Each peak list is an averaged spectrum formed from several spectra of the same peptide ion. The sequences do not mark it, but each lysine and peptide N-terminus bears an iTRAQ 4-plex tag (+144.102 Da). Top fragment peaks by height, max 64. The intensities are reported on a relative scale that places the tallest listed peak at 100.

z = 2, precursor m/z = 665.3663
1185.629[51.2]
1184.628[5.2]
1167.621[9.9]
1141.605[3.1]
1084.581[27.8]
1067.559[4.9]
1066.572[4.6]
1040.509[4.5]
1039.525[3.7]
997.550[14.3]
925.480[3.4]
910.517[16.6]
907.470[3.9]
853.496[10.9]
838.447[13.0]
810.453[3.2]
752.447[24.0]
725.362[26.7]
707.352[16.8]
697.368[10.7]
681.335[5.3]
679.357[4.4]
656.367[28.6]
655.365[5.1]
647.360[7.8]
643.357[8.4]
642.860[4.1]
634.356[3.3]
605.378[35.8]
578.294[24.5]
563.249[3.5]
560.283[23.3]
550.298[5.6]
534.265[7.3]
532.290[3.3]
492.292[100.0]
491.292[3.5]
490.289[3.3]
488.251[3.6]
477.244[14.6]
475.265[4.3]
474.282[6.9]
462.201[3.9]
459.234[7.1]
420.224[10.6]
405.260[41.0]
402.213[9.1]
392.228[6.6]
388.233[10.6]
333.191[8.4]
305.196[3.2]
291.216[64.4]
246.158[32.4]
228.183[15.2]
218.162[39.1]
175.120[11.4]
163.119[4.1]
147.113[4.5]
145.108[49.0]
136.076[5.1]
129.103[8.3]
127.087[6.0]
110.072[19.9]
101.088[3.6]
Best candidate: TSSGTFISNK (99%)
Calculated mass: 1328.7180 Da
Cleavages seen: 9 of 9
Order not fixed by the main ion series: none
Ion assignments: 145.108 whole tag; 218.162 a1+; 246.158 b1+; 291.216 y1+; 305.196 a2+; 333.191 b2+; 388.233 y2-NH3+; 392.228 a3+; 402.213 b3-H2O+; 405.260 y2+; 420.224 b3+; 459.234 b4-H2O+; 474.282 y3-H2O+; 475.265 y3-NH3+; 477.244 b4+; 492.292 y3+; 550.298 a5+; 560.283 b5-H2O+; 578.294 b5+; 605.378 y4+; 656.367 parent-H2O++; 697.368 a6+; 707.352 b6-H2O+; 725.362 b6+; 752.447 y5+; 810.453 a7+; 838.447 b7+; 853.496 y6+; 907.470 b8-H2O+; 910.517 y7+; 925.480 b8+; 997.550 y8+; 1039.525 b9+; 1066.572 y9-H2O+; 1067.559 y9-NH3+; 1084.581 y9+

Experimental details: Species sampled: Plasmodium falciparum. Fragmentation = HCD.